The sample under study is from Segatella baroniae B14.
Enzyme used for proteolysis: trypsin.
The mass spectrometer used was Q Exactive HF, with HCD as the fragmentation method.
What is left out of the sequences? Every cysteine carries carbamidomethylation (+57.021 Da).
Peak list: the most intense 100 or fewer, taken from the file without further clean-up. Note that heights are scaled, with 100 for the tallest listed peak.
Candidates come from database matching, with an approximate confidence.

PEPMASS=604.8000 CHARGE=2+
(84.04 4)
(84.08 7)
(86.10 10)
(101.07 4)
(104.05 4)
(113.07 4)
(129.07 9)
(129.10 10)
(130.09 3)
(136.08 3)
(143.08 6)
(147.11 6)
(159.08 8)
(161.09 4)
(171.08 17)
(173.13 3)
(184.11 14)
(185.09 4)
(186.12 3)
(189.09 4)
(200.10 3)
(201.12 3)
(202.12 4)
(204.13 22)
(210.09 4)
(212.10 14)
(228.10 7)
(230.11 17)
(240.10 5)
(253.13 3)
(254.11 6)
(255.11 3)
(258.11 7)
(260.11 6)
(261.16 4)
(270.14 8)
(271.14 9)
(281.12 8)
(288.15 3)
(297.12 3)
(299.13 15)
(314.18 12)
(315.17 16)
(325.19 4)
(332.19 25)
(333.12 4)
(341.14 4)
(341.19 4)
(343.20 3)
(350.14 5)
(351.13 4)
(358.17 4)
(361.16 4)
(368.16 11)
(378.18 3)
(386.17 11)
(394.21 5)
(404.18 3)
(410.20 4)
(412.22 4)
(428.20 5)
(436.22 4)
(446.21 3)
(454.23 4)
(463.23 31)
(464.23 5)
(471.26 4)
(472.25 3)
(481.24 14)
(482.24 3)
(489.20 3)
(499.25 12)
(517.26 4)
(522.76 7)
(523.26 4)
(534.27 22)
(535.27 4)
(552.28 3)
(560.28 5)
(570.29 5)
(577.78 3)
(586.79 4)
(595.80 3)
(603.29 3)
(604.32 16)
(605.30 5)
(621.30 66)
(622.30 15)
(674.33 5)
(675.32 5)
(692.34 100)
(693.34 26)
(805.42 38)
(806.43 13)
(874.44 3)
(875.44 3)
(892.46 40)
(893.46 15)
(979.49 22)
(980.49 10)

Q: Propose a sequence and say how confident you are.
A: AGTSSLASAMQGK
Estimated confidence: firm, 99%

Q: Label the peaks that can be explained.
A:
147.11 y1
204.13 y2
332.19 y3
463.23 y4
534.27 y5
621.30 y6
692.34 y7
805.42 y8
892.46 y9
979.49 y10
129.07 b2
230.11 b3
404.18 b5
517.26 b6
129.10 y1-H2O
130.09 y1-NH3
186.12 y2-H2O
314.18 y3-H2O
315.17 y3-NH3
446.21 y4-NH3
674.33 y7-H2O
394.21 y8-H2O++
874.44 y9-H2O
481.24 y10-H2O++
560.28 y12-H2O++
212.10 b3-H2O
299.13 b4-H2O
386.17 b5-H2O
499.25 b6-H2O
570.29 b7-H2O
101.07 a2
202.12 a3
595.80 precursor-H2O++
159.08 GT internal
161.09 TS-CO internal
171.08 TS-H2O internal
173.13 SL-CO internal
189.09 TS internal
201.12 SL internal
260.11 MQ internal
270.14 SSL-H2O internal
288.15 SSL internal
343.20 LASA internal
361.16 ASAM internal
84.04 immonium Q-NH3
84.08 immonium K-NH3
86.10 immonium L/I
104.05 immonium M
464.23 y4 isotope
535.27 y5 isotope
622.30 y6 isotope
693.34 y7 isotope
806.43 y8 isotope
875.44 y9-H2O isotope
893.46 y9 isotope
980.49 y10 isotope